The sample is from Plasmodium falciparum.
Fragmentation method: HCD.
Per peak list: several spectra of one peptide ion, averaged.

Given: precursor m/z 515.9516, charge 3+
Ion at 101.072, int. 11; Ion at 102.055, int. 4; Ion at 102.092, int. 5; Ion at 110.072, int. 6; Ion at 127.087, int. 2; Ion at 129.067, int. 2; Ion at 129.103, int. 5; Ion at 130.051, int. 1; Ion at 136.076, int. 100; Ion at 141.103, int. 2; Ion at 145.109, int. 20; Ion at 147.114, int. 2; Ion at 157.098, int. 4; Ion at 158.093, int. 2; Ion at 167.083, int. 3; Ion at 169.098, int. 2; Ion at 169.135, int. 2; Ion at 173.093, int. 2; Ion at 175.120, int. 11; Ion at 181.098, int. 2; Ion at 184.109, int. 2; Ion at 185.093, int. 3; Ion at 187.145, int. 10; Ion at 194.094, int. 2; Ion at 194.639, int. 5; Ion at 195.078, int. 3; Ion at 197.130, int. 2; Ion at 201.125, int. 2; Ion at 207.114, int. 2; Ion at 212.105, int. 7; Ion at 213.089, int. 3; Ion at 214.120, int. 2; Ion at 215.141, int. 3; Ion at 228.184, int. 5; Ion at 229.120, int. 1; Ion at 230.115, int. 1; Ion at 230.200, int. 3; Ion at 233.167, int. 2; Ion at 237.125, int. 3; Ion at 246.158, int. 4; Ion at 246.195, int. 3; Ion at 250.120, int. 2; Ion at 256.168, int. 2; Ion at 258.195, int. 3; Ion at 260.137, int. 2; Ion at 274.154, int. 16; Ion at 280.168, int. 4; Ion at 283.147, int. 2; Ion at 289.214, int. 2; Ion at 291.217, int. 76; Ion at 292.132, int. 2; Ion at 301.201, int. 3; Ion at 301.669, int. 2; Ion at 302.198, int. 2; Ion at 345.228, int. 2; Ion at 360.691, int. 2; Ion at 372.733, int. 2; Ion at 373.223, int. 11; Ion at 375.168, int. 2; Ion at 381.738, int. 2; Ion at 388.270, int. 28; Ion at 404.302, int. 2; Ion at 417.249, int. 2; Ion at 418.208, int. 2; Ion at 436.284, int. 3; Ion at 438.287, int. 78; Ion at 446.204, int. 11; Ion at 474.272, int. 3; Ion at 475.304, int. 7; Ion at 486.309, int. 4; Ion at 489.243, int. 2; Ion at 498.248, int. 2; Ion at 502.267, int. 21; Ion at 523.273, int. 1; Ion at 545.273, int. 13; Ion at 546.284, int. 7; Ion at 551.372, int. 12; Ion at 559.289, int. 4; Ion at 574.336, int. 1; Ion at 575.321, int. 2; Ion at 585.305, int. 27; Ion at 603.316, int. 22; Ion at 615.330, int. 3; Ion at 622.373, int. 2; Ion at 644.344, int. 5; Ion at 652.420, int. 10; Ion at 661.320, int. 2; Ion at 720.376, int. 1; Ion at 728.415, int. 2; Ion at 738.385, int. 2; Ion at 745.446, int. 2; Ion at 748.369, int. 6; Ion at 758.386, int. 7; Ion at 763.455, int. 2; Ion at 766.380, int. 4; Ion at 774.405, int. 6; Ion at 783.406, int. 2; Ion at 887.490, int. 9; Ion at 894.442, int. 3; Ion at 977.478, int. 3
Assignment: [iTRAQ4plex]-EVETYQTIFK[iTRAQ4plex]
Confidence in the match: very strong
Next best: -
Chemical formula: C66[13C]6H112N14[15N]2O21 | Share of listed intensity explained: 65% | Bonds covered: 9 of 9 | Stretches of unproven order: none
Peak labels:
y1 291.217
y2 438.287
y3 551.372
y4 652.420
b1 274.154
b2 373.223
b3 502.267
b4 603.316
b5 766.380
b6 894.442
y5-NH3 763.455
y5-H2O^2 381.738
b4-H2O 585.305
b5-H2O 748.369
b7-H2O 977.478
a1 246.158
a2 345.228
a3 474.272
a4 575.321
a5 738.385
internal TI-CO 187.145
internal TI-H2O 197.130
internal VE-CO 201.125
internal QT-H2O 212.105
internal TI 215.141
internal VE 229.120
internal QT 230.115
internal YQ 292.132
Imm-Q 101.072
Imm-E 102.055
Imm-Y 136.076
intact tag 145.109